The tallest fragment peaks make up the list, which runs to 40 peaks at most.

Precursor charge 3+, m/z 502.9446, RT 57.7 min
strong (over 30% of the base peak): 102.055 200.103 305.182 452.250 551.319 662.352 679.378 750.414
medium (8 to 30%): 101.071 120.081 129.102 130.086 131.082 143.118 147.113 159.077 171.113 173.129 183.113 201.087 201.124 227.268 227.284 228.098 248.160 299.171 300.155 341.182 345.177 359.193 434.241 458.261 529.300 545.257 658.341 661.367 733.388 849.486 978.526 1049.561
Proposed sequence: LSSAVAEVAQVFGTK - 0.99
Mods: none
Chemical formula: C67H111N17O22
Calculated mass: 1505.8090 Da
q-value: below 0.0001
Precursor neutral mass: 1505.812 Da
Stretches of unproven order: L1-S2, S3-A4
Ions assigned: 101.071 (immonium Q), 102.055 (immonium E), 120.081 (immonium F), 129.102 (y_1-H2O), 130.086 (y_1-NH3), 131.082 (internal SA-CO), 143.118 (internal AV-CO), 147.113 (y_1), 159.077 (internal SA), 171.113 (internal AV), 173.129 (a_2), 183.113 (b_2-H2O), 200.103 (internal AQ), 201.087 (internal AE), 201.124 (b_2), 248.160 (y_2), 299.171 (internal VAQ), 300.155 (internal VAE), 305.182 (y_3), 341.182 (b_4-H2O), 345.177 (internal SSAV), 359.193 (b_4), 434.241 (y_4-H2O), 452.250 (y_4), 458.261 (b_5), 529.300 (b_6), 551.319 (y_5), 658.341 (b_7), 661.367 (y_6-H2O), 662.352 (y_6-NH3), 679.378 (y_6), 733.388 (y_7-NH3), 750.414 (y_7), 849.486 (y_8), 978.526 (y_9), 1049.561 (y_10)

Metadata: Proteins were subjected to digestion with trypsin. How were the ions fragmented? By HCD.